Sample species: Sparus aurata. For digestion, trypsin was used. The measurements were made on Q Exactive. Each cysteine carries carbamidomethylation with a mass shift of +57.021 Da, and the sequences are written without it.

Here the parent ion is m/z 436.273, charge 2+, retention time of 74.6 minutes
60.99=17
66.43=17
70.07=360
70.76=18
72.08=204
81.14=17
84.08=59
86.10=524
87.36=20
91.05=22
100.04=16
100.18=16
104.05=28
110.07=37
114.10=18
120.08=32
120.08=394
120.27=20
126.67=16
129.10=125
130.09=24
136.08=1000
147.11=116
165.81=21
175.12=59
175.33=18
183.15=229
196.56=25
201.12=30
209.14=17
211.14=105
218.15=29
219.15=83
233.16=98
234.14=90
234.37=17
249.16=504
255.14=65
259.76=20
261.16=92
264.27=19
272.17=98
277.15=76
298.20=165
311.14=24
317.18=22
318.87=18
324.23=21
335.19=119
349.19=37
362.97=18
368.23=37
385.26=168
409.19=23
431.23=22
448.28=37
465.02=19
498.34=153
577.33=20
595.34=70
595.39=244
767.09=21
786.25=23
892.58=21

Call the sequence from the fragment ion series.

The precursor sits at m/z 436.273 with charge 2+, so the neutral mass is 870.531 Da.

Reading from the C-terminal end, the y series starts at water plus a proton (19.018):
y1 175.12: +156.10 = R
y2 272.17: +97.05 = P
y3 385.26: +113.09 = L/I
y4 498.34: +113.08 = L/I
y5 595.39: +97.05 = P
Intact peptide (MH+) less the final y ion: 276.15 = perhaps L/I + Y (order unknown)

These steps get as far as [276.15]PLLPR, leaving the gaps open. Any L could be I.

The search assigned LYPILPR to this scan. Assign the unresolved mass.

The gap of 276.15 is LY, calculated 276.147.
Whole peptide: calculated 870.533 Da, measured 870.531.

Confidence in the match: confident
Peak identities:
- 136.08: Y immonium
- 86.10: L/I immonium
- 249.16: a2
- 70.07: P immonium
- 595.39: y5
- 183.15: internal PI-CO
- 385.26: y3
- 298.20: y5^2+
- 498.34: y4
- 211.14: internal PI
- 272.17: y2
- 277.15: b2
- 255.14: y2-NH3
- 175.12: y1
- 368.23: y3-NH3
- 324.23: internal PIL